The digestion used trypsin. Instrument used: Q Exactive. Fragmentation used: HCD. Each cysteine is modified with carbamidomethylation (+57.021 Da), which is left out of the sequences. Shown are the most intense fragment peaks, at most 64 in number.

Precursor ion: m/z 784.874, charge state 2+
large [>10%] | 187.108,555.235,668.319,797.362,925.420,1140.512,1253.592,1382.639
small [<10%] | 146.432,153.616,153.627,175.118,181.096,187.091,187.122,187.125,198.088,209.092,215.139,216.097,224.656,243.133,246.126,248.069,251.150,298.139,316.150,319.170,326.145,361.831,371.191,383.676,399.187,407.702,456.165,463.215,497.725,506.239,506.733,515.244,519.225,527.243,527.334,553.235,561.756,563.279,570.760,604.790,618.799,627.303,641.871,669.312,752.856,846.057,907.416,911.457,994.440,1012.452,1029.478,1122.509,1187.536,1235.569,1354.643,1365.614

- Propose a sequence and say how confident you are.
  {"SCAHVLEQSQLEPA": 0.99}

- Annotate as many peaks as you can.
  y2 187.108
int(QS-H2O) 198.088
int(LE-CO) 215.139
int(QS) 216.097
int(LE) 243.133
b2 248.069
y3-H2O 298.139
y3 316.150
int(LEQ) 371.191
b7 2+ 399.187
b4 456.165
b8 2+ 463.215
b9-H2O 2+ 497.725
b9 2+ 506.733
a5 527.243
b5 555.235
b10-H2O 2+ 561.756
b10 2+ 570.760
b11 2+ 627.303
b6 668.319
b7 797.362
b8-H2O 907.416
b8 925.420
b9-H2O 994.440
b9 1012.452
b10-H2O 1122.509
b10 1140.512
b11 1253.592
a12 1354.643
b12-NH3 1365.614
b12 1382.639

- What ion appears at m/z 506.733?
  mz=506.733; ion=b9 2+; description=the first 9 residues (SCAHVLEQS), charge 2+

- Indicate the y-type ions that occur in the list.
  y2 and y3.

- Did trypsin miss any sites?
  Missed sites: 0.